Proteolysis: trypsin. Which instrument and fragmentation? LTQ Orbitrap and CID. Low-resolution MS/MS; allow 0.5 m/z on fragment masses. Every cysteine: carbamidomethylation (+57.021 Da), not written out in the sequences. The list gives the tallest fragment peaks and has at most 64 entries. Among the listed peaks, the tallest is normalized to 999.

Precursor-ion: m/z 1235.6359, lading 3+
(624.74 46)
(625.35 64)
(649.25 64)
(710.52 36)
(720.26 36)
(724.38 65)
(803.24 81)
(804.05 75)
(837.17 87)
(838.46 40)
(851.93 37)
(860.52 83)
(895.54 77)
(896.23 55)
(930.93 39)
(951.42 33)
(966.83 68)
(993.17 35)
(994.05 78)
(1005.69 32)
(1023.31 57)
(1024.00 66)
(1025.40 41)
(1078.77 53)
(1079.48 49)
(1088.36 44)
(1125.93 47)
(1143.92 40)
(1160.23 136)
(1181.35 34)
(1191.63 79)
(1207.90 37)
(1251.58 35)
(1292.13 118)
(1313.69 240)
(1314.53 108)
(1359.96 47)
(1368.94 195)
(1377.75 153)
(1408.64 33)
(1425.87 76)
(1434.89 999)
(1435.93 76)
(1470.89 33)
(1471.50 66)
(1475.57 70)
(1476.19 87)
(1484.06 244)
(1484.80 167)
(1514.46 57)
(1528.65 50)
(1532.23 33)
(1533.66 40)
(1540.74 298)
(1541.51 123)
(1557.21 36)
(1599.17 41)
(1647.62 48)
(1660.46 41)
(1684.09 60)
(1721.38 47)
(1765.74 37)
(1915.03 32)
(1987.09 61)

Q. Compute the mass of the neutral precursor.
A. The calculation (m/z − 1.00728) × 3 returns 3703.886 Da.

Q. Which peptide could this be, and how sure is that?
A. LLLADVLVNQECYQNAAAILEQLKTEDGTDSNR (0.90)

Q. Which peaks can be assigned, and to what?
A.
- b7-H2O, 720.26
- y14 2+, 803.24
- b8, 837.17
- y17 2+, 930.93
- b9, 951.42
- y19 2+, 1023.31
- b10, 1079.48
- b23 2+, 1292.13
- y23 2+, 1313.69
- y24-NH3 2+ or y24-H2O 2+, 1368.94
- y24 2+, 1377.75
- y25 2+, 1434.89
- y26 2+, 1484.06
- b13-NH3, 1514.46
- b27 2+, 1528.65
- y27 2+, 1540.74
- b28 2+, 1557.21
- y29 2+, 1647.62
- b32 2+, 1765.74

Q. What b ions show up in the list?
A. b8, b9, b10, b23, b27, b28 and b32.

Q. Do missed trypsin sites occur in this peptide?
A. missed=1; after K24.

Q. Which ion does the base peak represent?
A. At m/z 1434.89 the ion is y25 2+, which denotes the last 25 residues (NQECYQNAAAILEQLKTEDGTDSNR), charge 2+.